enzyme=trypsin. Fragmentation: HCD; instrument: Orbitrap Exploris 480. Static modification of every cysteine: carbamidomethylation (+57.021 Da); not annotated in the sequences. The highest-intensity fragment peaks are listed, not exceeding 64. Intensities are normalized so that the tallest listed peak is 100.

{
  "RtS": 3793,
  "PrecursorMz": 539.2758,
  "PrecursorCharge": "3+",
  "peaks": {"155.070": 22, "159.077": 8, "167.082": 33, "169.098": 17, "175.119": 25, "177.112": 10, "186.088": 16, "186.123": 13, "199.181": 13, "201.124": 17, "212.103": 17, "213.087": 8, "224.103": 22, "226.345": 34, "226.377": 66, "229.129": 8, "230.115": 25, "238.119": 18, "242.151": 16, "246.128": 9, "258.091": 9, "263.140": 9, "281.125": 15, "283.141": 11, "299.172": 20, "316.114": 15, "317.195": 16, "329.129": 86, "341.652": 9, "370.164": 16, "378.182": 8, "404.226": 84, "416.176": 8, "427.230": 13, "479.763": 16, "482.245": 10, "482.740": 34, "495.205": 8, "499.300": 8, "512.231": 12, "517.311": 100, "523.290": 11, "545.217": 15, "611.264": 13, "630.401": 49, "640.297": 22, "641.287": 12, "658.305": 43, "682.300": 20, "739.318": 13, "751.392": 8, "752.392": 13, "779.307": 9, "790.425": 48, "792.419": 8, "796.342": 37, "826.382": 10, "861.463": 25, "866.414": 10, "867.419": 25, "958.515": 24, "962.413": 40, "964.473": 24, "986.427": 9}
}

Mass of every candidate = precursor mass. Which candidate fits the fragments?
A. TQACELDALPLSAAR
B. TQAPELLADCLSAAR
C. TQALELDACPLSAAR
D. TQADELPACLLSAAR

D (TQADELPACLLSAAR). b and y ions matched: 5 for A, 5 for B, 5 for C and 14 for D.

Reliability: 99%
Fragment matches:
517.311 y5
329.129 internal PAC
404.226 y4
630.401 y6
790.425 y7
658.305 b6
230.115 b2
861.463 y8
175.119 y1
958.515 y9
640.297 b6-H2O
201.124 internal LS
212.103 b2-H2O
169.098 internal PA
317.195 y3
479.763 y9++
545.217 b5
316.114 internal ADE
283.141 b3-H2O
986.427 b9
213.087 b2-NH3
229.129 y2-NH3
159.077 internal SA
416.176 b4
499.300 y5-H2O